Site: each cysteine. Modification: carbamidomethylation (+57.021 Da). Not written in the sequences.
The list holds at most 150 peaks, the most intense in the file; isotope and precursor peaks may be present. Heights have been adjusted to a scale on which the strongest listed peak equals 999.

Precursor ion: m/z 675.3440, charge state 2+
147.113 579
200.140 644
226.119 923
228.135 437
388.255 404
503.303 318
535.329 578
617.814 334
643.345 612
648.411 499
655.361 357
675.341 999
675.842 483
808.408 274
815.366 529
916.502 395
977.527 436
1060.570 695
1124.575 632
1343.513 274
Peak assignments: p++ 675.341, b2 226.119, y9-CH4SO 1060.570, y9 1124.575, p-CH4SO++ 643.345, y1 147.113, y4 535.329, b7 815.366, y5 648.411, p++ iso1 675.842, y8 977.527, y3 388.255, y10-H2O++ 617.814
Top hit: PQM(+15.99)DDVLFQLK
Reliability: 0.99
Formula: C60H96N14O19S
Precursor mass error: +2.8 ppm
Bond coverage: 6 of 10
Source protein: Uncharacterized protein (RvY_07984-1, A0A1D1V466)
Taxon: Ramazzottius varieornatus
Observed mass: 1348.673 Da
Stretches of unproven order: P1-Q2, D4-V6, Q9-L10

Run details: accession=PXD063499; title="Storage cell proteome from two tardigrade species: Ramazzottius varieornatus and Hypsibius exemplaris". Species listed for the study: Ramazzottius varieornatus and Hypsibius exemplaris. Storage cells from 100 starved adults per replicate isolated in HBSS, filtered (35 µm), processed with iST kit (lysis, trypsin digestion); nanoLC C18 120 min gradient, Orbitrap Exploris 480 with FAIMS (CV -45/-60), DDA HCD. The proteins had been digested by trypsin. Precursors were fragmented using HCD; instrument: Orbitrap Exploris 480.